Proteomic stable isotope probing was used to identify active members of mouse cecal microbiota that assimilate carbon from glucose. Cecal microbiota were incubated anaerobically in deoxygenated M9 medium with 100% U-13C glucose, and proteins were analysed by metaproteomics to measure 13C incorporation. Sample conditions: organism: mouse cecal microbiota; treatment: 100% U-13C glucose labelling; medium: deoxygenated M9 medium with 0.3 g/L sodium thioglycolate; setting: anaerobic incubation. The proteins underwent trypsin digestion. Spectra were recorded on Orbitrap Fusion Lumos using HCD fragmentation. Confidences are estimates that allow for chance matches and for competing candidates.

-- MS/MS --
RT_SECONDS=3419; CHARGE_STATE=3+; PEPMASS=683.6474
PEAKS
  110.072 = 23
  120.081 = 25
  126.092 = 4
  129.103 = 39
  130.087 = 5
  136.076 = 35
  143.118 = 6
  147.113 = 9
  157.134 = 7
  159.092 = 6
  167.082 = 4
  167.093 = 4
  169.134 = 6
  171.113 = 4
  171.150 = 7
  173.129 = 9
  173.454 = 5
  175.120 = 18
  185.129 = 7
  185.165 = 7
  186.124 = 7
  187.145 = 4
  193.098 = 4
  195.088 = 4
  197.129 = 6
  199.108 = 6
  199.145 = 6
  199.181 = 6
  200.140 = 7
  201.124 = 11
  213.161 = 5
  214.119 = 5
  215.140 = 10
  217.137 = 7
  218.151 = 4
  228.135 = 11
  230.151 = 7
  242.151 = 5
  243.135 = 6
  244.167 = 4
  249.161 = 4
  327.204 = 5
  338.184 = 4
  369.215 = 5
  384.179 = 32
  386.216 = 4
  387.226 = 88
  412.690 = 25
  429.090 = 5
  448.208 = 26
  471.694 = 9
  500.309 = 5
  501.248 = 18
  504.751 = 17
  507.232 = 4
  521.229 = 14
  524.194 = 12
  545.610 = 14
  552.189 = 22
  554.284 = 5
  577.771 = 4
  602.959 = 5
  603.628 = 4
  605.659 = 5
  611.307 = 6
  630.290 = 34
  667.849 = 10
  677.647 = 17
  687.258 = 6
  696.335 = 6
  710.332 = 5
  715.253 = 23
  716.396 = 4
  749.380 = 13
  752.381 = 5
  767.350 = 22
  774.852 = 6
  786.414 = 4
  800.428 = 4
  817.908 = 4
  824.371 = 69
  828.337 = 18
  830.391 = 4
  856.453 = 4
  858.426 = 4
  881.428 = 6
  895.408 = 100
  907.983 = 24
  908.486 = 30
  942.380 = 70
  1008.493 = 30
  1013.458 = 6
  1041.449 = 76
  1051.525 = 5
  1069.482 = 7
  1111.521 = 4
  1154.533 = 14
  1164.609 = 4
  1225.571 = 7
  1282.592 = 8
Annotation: 175.120 [y1]; 338.184 [y2]; 501.248 [y3]; 630.290 [y4]; 767.350 [y5]; 384.179 [y5 2+]; 824.371 [y6]; 412.690 [y6 2+]; 895.408 [y7]; 448.208 [y7 2+]; 1008.493 [y8]; 504.751 [y8 2+]; 554.284 [y9 2+]; 611.307 [y10 2+]; 667.849 [y11 2+]; 749.380 [y12 2+]; 817.908 [y13 2+]; 602.959 [y15 3+]; 552.189 [b5]; 715.253 [b6]; 828.337 [b7]; 942.380 [b8]; 471.694 [b8 2+]; 1041.449 [b9]; 521.229 [b9 2+]; 1154.533 [b10]; 577.771 [b10 2+]; 1225.571 [b11]; 1282.592 [b12]; 710.332 [b13 2+]; 774.852 [b14 2+]; 524.194 [a5]; 687.258 [a6]; 1013.458 [a9]; 677.647 [parent-H2O 3+]; 157.134 [internal LA-CO]; 167.093 [internal GH-CO]; 185.129 [internal LA]; 185.165 [internal VL-CO]; 186.124 [internal NV-CO]; 195.088 [internal GH]; 200.140 [internal LN-CO]; 213.161 [internal VL]; 214.119 [internal NV]; 228.135 [internal LN]; 242.151 [internal LAG]; 327.204 [internal LNV]; 110.072 [imm(H)]; 136.076 [imm(Y)]
Proposed peptide: [Gln->pyro-Glu]-QMGDHYLNVLAGHEYYR, almost certain
Formula: C92H129N25O27S
Theoretical neutral mass: 2047.9210 Da
Error: -0.3 ppm
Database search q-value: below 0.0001
Precursor neutral mass: 2047.920 Da
Order not shown by the fragments: Q1-M2, G3-D4